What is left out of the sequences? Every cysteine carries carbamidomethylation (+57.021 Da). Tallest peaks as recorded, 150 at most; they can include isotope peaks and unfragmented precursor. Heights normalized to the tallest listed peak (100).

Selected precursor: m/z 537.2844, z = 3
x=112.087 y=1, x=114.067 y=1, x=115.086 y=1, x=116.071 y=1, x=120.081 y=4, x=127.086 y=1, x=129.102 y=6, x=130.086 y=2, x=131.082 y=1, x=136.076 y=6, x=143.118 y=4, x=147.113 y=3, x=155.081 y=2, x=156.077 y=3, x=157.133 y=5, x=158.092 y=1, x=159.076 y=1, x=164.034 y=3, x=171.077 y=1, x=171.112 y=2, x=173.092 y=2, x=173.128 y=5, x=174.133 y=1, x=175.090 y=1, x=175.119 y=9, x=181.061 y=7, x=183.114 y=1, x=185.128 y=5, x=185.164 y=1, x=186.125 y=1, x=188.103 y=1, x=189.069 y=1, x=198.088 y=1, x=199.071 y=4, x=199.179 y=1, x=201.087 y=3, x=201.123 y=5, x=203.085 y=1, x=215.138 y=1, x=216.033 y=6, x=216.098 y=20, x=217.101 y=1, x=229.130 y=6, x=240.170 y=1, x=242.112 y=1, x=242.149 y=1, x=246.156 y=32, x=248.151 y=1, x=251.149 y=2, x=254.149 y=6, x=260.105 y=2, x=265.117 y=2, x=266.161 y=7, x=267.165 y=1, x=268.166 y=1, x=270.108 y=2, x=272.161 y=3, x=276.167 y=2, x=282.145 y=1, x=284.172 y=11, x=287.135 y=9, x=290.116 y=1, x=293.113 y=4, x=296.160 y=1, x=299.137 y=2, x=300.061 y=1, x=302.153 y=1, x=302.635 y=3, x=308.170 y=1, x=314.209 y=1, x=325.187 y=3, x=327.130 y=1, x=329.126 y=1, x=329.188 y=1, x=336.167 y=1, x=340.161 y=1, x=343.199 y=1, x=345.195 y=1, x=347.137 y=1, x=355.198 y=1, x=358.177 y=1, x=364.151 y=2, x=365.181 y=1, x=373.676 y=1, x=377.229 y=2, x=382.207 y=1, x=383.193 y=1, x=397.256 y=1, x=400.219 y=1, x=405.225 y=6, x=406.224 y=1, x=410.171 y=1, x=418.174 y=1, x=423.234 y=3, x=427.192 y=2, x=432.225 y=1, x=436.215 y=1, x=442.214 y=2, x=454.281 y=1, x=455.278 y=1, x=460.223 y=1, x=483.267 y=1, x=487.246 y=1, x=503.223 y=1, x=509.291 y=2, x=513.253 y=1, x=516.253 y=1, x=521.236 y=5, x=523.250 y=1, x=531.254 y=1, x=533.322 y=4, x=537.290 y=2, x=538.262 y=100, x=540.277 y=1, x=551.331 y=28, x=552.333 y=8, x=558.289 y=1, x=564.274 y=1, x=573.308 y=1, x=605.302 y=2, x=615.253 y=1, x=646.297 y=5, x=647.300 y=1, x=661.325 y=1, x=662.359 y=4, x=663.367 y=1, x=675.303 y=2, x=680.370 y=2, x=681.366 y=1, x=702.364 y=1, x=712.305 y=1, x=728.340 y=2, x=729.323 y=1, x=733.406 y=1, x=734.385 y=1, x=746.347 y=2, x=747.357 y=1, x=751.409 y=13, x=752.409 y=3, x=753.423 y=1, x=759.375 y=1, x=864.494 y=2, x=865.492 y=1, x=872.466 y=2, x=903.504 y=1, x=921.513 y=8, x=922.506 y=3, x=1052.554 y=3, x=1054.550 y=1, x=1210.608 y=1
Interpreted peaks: 147.113: y_1 +K, 284.172: y_2 +H, 397.256: y_3 +I, 454.281: y_4 +G, 551.331: y_5 +P, 276.167: y_5^2, 680.370: y_6 +E, 751.409: y_7 +A, 864.494: y_8 +I, 921.513: y_9 +G, 1052.554: y_10 +M, 662.359: y_13^2 +LSA, 216.098: b_2 +SQ, 287.135: b_3 +A, 400.219: b_4 +L, 487.246: b_5 +S, 558.289: b_6 +A, 746.347: b_8 +MG, 129.102: y_1-H2O, 130.086: y_1-NH3, 266.161: y_2-H2O, 734.385: y_7-NH3, 903.504: y_9-H2O, 198.088: b_2-H2O, 199.071: b_2-NH3, 270.108: b_3-NH3, 382.207: b_4-H2O, 383.193: b_4-NH3, 540.277: b_6-H2O, 728.340: b_8-H2O, 729.323: b_8-NH3, 188.103: a_2, 242.149: internal GIA, 254.149: internal ALS-H2O, 260.105: internal AMG, 268.166: internal PGI, 272.161: internal ALS, 290.116: internal SAM, 302.153: internal MGI, 308.170: internal GIH, 343.199: internal ALSA, 347.137: internal SAMG, 405.225: internal PGIH, 217.101: b_2 isotope, 267.165: y_2-H2O isotope, 552.333: y_5 isotope, 747.357: b_8 isotope, 752.409: y_7 isotope, 865.492: y_8 isotope
Ranking:
1. SQALSAMGIAEPGIHK, secure
Chemical formula: C69H116N20O22S
Monoisotopic mass: 1608.8294 Da
Error: +1.2 ppm
Share of listed intensity explained: 36%
Bond coverage: 14 of 15
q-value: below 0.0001
Species: Echinococcus multilocularis
Order taken from the database: S1-Q2

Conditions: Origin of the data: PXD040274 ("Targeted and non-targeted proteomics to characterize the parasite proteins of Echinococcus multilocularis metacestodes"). Species: Echinococcus multilocularis. Vesicle tissue lysed in 8 M urea, reduced, alkylated, short SDS-PAGE, lane cut into five slices, in-gel trypsin digestion; nanoLC C18 40-min gradient on Q Exactive, data-dependent top-10 label-free acquisition. The sample: material: metacestode vesicle tissue; method: nanoLC C18, Q Exactive, data-dependent label-free. Protease for the digest: trypsin. Fragmentation mode: HCD.